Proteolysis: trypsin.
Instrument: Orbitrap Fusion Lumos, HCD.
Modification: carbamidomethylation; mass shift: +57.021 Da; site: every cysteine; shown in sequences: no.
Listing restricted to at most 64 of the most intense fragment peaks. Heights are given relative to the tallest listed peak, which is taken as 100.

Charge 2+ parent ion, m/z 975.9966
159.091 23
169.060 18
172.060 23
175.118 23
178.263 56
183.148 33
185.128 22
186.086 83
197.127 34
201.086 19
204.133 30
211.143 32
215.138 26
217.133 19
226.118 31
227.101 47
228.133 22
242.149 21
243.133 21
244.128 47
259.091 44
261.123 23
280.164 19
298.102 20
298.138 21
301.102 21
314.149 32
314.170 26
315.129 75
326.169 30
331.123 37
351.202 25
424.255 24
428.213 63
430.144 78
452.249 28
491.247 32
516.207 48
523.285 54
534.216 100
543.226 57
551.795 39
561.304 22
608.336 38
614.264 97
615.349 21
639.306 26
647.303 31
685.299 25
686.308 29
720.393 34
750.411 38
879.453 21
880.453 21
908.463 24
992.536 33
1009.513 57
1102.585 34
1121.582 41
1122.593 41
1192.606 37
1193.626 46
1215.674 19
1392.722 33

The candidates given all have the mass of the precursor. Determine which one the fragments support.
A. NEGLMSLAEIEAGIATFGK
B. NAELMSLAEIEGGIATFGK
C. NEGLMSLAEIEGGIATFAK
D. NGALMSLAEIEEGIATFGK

B, that is, NAELMSLAEIEGGIATFGK.

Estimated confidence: high, 99%
Ions assigned: 169.06 -> b2-NH3; 186.09 -> b2; 204.13 -> y2; 228.13 -> int(GGI); 242.15 -> int(GIA); 298.10 -> b3-NH3; 314.17 -> int(AEL); 315.13 -> b3; 351.20 -> y3; 428.21 -> b4; 452.25 -> y4; 523.29 -> y5; 750.41 -> y8; 879.45 -> y9; 880.45 -> y9 isotope; 992.54 -> y10; 1121.58 -> y11; 1122.59 -> y11 isotope; 1192.61 -> y12; 1392.72 -> y14